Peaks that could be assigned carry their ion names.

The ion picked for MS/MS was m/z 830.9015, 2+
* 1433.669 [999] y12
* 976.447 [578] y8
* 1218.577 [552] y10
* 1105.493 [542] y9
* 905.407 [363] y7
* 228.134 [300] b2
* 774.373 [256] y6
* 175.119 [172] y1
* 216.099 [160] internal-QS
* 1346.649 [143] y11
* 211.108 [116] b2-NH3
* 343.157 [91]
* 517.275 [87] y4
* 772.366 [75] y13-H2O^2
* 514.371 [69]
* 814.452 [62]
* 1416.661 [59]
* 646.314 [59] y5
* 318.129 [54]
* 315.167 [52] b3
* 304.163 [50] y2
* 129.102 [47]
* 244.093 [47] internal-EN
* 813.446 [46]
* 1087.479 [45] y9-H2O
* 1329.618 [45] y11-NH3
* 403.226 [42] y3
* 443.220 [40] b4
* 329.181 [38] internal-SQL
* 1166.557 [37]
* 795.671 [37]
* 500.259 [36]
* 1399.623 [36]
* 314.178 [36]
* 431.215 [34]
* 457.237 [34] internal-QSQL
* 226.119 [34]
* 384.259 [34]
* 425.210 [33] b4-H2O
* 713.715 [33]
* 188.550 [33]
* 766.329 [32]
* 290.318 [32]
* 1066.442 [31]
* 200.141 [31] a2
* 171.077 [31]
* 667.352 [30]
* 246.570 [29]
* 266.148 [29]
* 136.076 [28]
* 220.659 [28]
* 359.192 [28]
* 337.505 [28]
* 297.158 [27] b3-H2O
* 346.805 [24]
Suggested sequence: VQSQLQ[Deamidated]AMQENVER 99%
Calculated mass: 1659.7886 Da
Mass error: -0.1 ppm
Intensity explained: 81%
Bond coverage: 12 of 13
Protein: Laminin subunit alpha-5 (LAMA5, O15230)
Protein positions: 2646-2659
Protein's organism: Homo sapiens
Stretches of unproven order: V1-Q2

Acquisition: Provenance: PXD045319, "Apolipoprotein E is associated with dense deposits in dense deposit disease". Sample from Homo sapiens. FFPE kidney sections; glomeruli laser-microdissected, heat-extracted in Tris/zwittergent, reduced (TCEP), alkylated, trypsin/LysC digested; nanoLC C18 80-min gradient, DDA on Orbitrap Exploris 480 or Q Exactive HF. The sample: material: laser-microdissected glomeruli (FFPE kidney biopsy). The proteins had been digested by trypsin.